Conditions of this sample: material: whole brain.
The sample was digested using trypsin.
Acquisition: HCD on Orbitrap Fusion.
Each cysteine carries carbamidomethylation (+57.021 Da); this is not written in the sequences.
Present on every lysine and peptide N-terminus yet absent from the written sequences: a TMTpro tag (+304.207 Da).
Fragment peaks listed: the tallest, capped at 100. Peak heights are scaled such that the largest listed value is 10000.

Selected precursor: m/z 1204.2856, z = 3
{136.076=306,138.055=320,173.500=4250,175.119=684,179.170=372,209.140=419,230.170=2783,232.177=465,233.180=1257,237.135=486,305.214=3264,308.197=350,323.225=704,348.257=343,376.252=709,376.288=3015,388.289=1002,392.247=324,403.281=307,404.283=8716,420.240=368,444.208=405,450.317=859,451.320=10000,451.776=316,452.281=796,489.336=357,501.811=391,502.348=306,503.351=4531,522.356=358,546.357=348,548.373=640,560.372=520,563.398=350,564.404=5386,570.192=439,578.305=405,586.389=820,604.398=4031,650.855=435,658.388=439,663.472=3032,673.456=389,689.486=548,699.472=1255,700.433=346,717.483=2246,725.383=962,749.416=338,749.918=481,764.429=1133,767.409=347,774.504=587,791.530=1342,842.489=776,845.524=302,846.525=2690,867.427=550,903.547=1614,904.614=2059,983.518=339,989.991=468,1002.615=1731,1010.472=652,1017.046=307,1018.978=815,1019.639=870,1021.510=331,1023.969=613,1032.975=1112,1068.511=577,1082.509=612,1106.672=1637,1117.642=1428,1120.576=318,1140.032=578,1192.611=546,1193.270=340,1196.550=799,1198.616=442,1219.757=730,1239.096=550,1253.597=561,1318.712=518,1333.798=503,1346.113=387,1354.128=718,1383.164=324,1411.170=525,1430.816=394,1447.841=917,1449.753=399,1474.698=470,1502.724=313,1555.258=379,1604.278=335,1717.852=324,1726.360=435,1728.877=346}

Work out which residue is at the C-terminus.
K, lysine.

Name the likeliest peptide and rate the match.
VVTIEGVDSNMCCGTHVNNLSDLQVIK [99%]

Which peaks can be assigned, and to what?
209.140: internal HV-CO
237.135: internal HV
305.214: cleaved tag
376.288: a1
404.283: b1
444.208: internal SDLQ
451.320: y1
501.811: y6-NH3 2+
503.351: b2
564.404: y2
586.389: b3-H2O
604.398: b3
663.472: y3
689.486: a4
699.472: b4-H2O
717.483: b4
774.504: y4-NH3
791.530: y4
842.489: y12 2+
846.525: b5
903.547: b6
904.614: y5
1002.615: b7
1019.639: y6
1023.969: b16-H2O 2+
1032.975: b16 2+
1082.509: b17 2+
1106.672: y7
1117.642: b8
1196.550: b19 2+
1198.616: prec-NH3 3+
1219.757: y8
1239.096: y19-NH3 2+
1318.712: b10
1333.798: y9
1354.128: b22 2+
1383.164: y22 2+
1430.816: y10-NH3
1447.841: y10
1449.753: b11
1474.698: b24 2+
1604.278: y26 2+